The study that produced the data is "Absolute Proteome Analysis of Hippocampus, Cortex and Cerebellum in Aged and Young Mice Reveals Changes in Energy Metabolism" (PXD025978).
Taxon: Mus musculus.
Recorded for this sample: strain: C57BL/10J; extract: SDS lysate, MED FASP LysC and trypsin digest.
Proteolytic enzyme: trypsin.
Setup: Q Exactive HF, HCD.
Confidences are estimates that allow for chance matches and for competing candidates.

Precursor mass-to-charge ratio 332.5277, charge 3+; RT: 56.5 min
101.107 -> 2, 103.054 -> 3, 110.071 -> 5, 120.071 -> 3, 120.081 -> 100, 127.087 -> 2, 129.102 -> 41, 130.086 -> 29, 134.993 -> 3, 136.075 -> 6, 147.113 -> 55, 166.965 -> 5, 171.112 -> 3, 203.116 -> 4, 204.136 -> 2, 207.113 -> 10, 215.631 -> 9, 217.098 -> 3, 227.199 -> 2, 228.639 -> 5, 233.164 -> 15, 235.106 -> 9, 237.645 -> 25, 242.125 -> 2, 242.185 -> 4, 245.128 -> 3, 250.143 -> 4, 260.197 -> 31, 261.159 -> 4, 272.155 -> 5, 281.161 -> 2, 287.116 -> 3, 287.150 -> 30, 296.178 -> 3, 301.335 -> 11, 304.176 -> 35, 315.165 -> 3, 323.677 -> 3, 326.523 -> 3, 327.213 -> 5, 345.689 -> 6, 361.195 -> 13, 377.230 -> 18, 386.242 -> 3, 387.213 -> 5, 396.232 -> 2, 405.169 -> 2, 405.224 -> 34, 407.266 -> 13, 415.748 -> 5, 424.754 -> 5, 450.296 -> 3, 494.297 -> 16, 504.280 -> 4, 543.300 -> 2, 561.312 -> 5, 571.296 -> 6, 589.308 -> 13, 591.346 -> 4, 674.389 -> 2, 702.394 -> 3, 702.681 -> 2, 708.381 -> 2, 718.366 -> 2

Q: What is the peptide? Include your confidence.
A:
1. FRTPSFLK (99%)

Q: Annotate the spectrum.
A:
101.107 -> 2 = imm K, 103.054 -> 3 = ?, 110.071 -> 5 = ?, 120.071 -> 3 = ?, 120.081 -> 100 = imm F, 127.087 -> 2 = ?, 129.102 -> 41 = y1-H2O, 130.086 -> 29 = y1-NH3, 134.993 -> 3 = ?, 136.075 -> 6 = ?, 147.113 -> 55 = y1, 166.965 -> 5 = ?, 171.112 -> 3 = ?, 203.116 -> 4 = b3²⁺, 204.136 -> 2 = y3²⁺, 207.113 -> 10 = internal SF-CO, 215.631 -> 9 = ?, 217.098 -> 3 = internal SF-H2O, 227.199 -> 2 = ?, 228.639 -> 5 = ?, 233.164 -> 15 = internal FL-CO, 235.106 -> 9 = internal SF, 237.645 -> 25 = ?, 242.125 -> 2 = ?, 242.185 -> 4 = y2-H2O, 245.128 -> 3 = ?, 250.143 -> 4 = ?, 260.197 -> 31 = y2, 261.159 -> 4 = internal FL, 272.155 -> 5 = ?, 281.161 -> 2 = ?, 287.116 -> 3 = ?, 287.150 -> 30 = b2-NH3, 296.178 -> 3 = y5²⁺, 301.335 -> 11 = ?, 304.176 -> 35 = b2, 315.165 -> 3 = ?, 323.677 -> 3 = ?, 326.523 -> 3 = p-H2O³⁺, 327.213 -> 5 = ?, 345.689 -> 6 = ?, 361.195 -> 13 = ?, 377.230 -> 18 = a3, 386.242 -> 3 = ?, 387.213 -> 5 = b3-H2O, 396.232 -> 2 = ?, 405.169 -> 2 = ?, 405.224 -> 34 = b3, 407.266 -> 13 = y3, 415.748 -> 5 = y7-H2O²⁺, 424.754 -> 5 = y7²⁺, 450.296 -> 3 = ?, 494.297 -> 16 = y4, 504.280 -> 4 = ?, 543.300 -> 2 = ?, 561.312 -> 5 = a5, 571.296 -> 6 = b5-H2O, 589.308 -> 13 = b5, 591.346 -> 4 = y5, 674.389 -> 2 = y6-H2O, 702.394 -> 3 = ?, 702.681 -> 2 = ?, 708.381 -> 2 = ?, 718.366 -> 2 = b6-H2O

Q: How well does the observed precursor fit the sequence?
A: The error is +1.3 ppm, given a calculated m/z of 332.5273.

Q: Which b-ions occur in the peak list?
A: b2, b3 and b5.

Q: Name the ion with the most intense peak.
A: m/z 120.081 is imm F: the immonium ion of phenylalanine.